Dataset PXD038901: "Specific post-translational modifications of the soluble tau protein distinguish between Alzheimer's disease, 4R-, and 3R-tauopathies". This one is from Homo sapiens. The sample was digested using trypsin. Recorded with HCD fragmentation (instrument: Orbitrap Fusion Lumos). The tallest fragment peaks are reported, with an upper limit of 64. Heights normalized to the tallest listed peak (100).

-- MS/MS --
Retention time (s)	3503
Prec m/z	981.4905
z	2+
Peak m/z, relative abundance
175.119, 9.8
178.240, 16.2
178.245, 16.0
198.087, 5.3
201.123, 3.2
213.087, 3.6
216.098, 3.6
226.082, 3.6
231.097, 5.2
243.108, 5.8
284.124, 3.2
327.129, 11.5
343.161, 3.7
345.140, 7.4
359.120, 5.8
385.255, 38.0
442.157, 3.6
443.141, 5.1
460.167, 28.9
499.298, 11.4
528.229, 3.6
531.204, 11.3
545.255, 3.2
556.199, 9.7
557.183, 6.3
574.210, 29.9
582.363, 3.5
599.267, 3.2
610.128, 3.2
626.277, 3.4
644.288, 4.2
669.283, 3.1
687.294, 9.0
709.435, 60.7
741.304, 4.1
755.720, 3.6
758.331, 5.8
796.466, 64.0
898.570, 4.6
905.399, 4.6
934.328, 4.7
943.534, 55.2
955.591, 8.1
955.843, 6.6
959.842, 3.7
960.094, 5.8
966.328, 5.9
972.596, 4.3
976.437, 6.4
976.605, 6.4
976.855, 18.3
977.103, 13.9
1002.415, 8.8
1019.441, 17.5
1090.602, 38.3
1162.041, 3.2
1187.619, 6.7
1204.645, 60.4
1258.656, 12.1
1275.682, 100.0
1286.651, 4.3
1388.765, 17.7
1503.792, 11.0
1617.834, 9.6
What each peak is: -
Proposed peptides: not identified